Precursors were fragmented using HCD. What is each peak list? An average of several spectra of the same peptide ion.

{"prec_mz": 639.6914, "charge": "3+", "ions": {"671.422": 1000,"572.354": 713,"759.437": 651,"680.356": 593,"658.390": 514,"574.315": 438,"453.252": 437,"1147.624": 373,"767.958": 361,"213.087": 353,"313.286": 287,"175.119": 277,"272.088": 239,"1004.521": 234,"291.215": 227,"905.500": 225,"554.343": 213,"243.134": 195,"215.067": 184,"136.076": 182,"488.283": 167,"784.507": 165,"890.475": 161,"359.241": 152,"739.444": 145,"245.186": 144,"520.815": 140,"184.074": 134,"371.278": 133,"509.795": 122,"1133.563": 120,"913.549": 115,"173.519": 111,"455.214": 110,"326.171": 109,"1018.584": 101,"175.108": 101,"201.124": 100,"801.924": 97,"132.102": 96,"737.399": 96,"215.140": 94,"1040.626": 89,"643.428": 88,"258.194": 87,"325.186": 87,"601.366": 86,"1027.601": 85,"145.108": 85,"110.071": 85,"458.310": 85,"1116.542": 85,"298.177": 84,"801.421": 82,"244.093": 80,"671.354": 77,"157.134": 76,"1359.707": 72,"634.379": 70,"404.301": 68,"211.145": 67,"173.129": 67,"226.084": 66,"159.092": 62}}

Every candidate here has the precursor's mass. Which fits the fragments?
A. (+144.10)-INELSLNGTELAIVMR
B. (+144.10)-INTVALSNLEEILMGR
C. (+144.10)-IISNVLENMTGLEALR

Candidate C, (+144.10)-IISNVLENMTGLEALR. Matched b and y ions by option: 2 for A, 3 for B and 17 for C.

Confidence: confident, 99%
Fragment assignments:
| m/z | ion |
|---|---|
| 175.119 | y1 +R |
| 359.241 | y3 +AL |
| 488.283 | y4 +E |
| 601.366 | y5 +L |
| 658.390 | y6 +G |
| 759.437 | y7 +T |
| 890.475 | y8 +M |
| 1004.521 | y9 +N |
| 1133.563 | y10 +E |
| 258.194 | b1 +(+144.10)-I |
| 371.278 | b2 +I |
| 458.310 | b3 +S |
| 572.354 | b4 +N |
| 671.422 | b5 +V |
| 784.507 | b6 +L |
| 913.549 | b7 +E |
| 1027.601 | b8 +N |
| 1116.542 | y10-NH3 |
| 554.343 | b4-H2O |
| 643.428 | a5 |
| 173.129 | int IS-CO |
| 201.124 | int IS |
| 215.140 | int LE-CO |
| 226.084 | int EN-H2O |
| 243.134 | int LE |
| 244.093 | int EN |
| 145.108 | cleaved tag |